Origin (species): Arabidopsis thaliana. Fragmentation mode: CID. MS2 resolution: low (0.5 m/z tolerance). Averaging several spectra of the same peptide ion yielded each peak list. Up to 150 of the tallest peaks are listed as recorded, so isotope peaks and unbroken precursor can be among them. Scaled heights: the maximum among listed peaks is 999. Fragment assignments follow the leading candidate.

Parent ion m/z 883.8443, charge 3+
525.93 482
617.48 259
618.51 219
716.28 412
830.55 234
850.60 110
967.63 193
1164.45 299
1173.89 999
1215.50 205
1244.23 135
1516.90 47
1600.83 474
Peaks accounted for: 525.93 is b4²⁺, 617.48 is y6, 716.28 is y7 or b8²⁺, 967.63 is b13²⁺, 1173.89 is b18²⁺
Best hit: (+304.21)-TVLK(+304.21)PPGEFGADIVVGSAQR (0.90)
Modified residues: an iTRAQ 8-plex tag on the N-terminus and an iTRAQ 8-plex tag on K4
Monoisotopic mass: 2648.5111 Da
Matched intensity: 58%
Bonds covered: 4 of 19
Protein match: Glycine dehydrogenase (decarboxylating) 1, mitochondrial (GLDP1, Q94B78)
Position in protein: 320-339
Protein's organism: Arabidopsis thaliana
Stretches of unproven order: T1-K4, P5-I13, V15-A18, Q19-R20